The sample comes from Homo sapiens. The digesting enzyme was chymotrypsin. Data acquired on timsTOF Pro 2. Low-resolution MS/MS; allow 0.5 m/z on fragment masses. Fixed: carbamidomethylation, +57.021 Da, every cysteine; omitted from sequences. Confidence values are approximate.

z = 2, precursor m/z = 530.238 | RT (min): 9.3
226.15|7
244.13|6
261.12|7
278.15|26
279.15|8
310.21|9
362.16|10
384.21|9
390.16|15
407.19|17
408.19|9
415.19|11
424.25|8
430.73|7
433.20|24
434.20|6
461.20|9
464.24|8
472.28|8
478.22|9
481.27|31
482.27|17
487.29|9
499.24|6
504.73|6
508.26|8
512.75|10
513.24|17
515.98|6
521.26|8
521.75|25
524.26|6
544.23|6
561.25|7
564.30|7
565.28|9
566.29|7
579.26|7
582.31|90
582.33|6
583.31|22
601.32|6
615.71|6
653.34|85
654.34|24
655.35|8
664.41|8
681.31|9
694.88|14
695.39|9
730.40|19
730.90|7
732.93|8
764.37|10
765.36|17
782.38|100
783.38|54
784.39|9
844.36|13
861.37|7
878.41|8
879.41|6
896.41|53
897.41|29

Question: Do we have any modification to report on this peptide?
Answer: No modifications to list.

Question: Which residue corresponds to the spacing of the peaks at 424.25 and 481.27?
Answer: The difference is 57.02, which corresponds to glycine (G), residue mass 57.02.

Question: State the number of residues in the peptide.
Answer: The peptide is 9 residues long.

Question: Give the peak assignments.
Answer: 782.38 -> y7, 582.31 -> y5, 653.34 -> y6, 783.38 -> y7 M+1, 896.41 -> y8, 481.27 -> y4, 897.41 -> y8 M+1, 278.15 -> b2, 654.34 -> y6 M+1, 765.36 -> y7-NH3, 407.19 -> b3, 390.16 -> b3-NH3, 764.37 -> y7-H2O, 461.20 -> b4-NH3, 310.21 -> y2, 478.22 -> b4, 565.28 -> y5-NH3, 878.41 -> b8, 424.25 -> y3, 521.26 -> prec-H2O^2+, 464.24 -> y4-NH3, 579.26 -> b5, 564.30 -> y5-H2O, 561.25 -> b5-H2O, 261.12 -> b2-NH3, 861.37 -> b8-NH3

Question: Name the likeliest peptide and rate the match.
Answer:
#1 YNEATGNKY (99%)

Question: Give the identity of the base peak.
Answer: The peak at m/z 782.38 comes from y7, that is, the last 7 residues (EATGNKY), charge 1+.

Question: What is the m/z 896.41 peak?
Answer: Ion y8 is the peak at m/z 896.41: the last 8 residues (NEATGNKY), charge 1+.